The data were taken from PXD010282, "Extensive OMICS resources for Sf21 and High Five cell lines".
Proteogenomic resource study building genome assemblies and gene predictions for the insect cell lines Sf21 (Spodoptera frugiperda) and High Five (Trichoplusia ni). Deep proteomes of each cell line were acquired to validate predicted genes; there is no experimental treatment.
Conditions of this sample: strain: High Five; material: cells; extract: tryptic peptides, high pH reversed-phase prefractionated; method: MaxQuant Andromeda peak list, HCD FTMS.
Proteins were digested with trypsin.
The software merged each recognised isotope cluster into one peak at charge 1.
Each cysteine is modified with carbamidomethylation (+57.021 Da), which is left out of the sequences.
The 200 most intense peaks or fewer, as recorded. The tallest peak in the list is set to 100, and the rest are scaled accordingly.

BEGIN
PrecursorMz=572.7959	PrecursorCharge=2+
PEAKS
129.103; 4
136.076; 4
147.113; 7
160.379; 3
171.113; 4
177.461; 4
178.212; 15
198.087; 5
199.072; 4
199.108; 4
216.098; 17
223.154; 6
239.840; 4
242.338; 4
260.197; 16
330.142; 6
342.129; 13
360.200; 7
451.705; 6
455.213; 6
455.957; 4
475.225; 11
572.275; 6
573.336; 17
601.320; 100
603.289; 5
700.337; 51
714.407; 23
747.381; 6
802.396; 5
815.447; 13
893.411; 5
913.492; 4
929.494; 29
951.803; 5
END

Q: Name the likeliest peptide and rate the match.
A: TNNTIPEDLK
Estimated confidence: very high

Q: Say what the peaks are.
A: y1-H2O (129.103); y1 (147.113); b2-H2O (198.087); b2-NH3 (199.072); b2 (216.098); y2 (260.197); b3 (330.142); PED internal (342.129); IPED internal (455.213); y5 (601.320); y6 (714.407); y7 (815.447); y8 (929.494)

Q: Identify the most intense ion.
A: m/z 601.320 is due to y5, that is, the last 5 residues (PEDLK), charge 1+.

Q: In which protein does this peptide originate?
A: CAAX prenyl protease (LOC113497901, A0A7E5VZI2, Trichoplusia ni), residues 36 to 45.

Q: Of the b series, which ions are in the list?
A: b2 and b3.

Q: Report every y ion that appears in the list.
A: y1, y2, y5, y6, y7 and y8.